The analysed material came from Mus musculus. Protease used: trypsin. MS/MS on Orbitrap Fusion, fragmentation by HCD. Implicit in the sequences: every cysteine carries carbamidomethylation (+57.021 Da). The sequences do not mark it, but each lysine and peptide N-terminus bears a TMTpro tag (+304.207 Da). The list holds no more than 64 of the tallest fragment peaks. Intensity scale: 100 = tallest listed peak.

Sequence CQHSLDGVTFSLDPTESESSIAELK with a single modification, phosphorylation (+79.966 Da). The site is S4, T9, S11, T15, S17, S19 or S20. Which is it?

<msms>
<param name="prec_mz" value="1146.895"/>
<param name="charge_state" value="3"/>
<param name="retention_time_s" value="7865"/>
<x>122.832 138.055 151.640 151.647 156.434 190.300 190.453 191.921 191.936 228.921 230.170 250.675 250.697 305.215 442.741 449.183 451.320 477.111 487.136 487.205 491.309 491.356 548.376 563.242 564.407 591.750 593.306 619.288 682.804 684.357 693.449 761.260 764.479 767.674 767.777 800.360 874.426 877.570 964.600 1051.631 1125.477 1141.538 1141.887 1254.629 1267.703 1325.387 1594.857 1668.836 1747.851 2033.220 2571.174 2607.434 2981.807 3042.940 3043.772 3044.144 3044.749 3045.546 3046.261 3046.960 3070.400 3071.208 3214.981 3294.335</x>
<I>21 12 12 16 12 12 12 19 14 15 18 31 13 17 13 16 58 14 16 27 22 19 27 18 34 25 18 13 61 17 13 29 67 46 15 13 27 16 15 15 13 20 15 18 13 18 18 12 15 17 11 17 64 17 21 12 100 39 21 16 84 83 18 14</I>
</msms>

The modification is placed on S4, which gives CQHS[+79.9663]LDGVTFSLDPTESESSIAELK. Agreement with b4++ at 449.183, b6++ at 563.242 and b7++ at 591.750 is found for S4 but not for T9. S4 fits b4++ at 449.183, b6++ at 563.242 and b7++ at 591.750; the alternative, S11, fails to. Putting the modification on S4 matches b6++ at 563.242, b7++ at 591.750 and y12 at 1594.857; putting it on T15 does not.

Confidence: 99%
Interpreted peaks: {"cleaved tag": 305.22, "b4++": 449.18, "y1": 451.32, "b6++": 563.24, "y2": 564.41, "b7++": 591.75, "b2": 593.31, "b9-H2O++": 682.80, "y3": 693.45, "y4": 764.48, "b11-NH3++": 800.36, "y5": 877.57, "y6": 964.60, "y7": 1051.63, "b6": 1125.48, "y9": 1267.70, "y12": 1594.86}